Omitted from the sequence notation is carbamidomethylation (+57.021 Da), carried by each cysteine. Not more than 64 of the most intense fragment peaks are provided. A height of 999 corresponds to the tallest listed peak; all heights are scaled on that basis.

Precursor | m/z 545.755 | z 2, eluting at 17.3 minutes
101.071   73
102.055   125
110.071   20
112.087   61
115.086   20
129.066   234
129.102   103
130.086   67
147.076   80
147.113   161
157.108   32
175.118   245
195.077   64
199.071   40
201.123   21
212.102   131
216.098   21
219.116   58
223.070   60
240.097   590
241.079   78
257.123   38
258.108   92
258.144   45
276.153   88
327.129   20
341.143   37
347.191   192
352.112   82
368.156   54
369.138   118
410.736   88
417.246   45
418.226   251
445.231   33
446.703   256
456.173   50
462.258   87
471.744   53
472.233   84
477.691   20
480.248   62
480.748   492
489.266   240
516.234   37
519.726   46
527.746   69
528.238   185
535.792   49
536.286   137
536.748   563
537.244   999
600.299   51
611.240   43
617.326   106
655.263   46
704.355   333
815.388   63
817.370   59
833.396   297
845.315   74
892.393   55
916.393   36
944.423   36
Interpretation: EQESQAAAEK (99%)
Calculated mass: 1089.4938 Da
Matched intensity: 60%
Organism: Homo sapiens
Precursor neutral mass: 1089.495 Da
Assigned peaks:
101.071   73 imm. Q
102.055   125 a1
110.071   20 ?
112.087   61 ?
115.086   20 ?
129.066   234 ?
129.102   103 y1-H2O
130.086   67 y1-NH3
147.076   80 ?
147.113   161 y1
157.108   32 ?
175.118   245 ?
195.077   64 ?
199.071   40 ?
201.123   21 ?
212.102   131 ?
216.098   21 int(SQ)
219.116   58 ?
223.070   60 ?
240.097   590 b2-H2O
241.079   78 b2-NH3
257.123   38 ?
258.108   92 b2
258.144   45 y2-H2O
276.153   88 y2
327.129   20 ?
341.143   37 ?
347.191   192 y3
352.112   82 ?
368.156   54 ?
369.138   118 b3-H2O
410.736   88 ?
417.246   45 ?
418.226   251 y4
445.231   33 ?
446.703   256 ?
456.173   50 b4-H2O
462.258   87 ?
471.744   53 ?
472.233   84 y5-NH3
477.691   20 ?
480.248   62 ?
480.748   492 ?
489.266   240 y5
516.234   37 ?
519.726   46 ?
527.746   69 ?
528.238   185 ?
535.792   49 ?
536.286   137 ?
536.748   563 p-H2O++
537.244   999 p-NH3++
600.299   51 y6-NH3
611.240   43 ?
617.326   106 y6
655.263   46 b6-H2O
704.355   333 y7
815.388   63 y8-H2O
817.370   59 ?
833.396   297 y8
845.315   74 ?
892.393   55 ?
916.393   36 ?
944.423   36 y9-NH3

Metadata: Sample from Homo sapiens. Sample details: material: primary fallopian tube epithelial cells. Digested with trypsin. Which fragmentation method? HCD.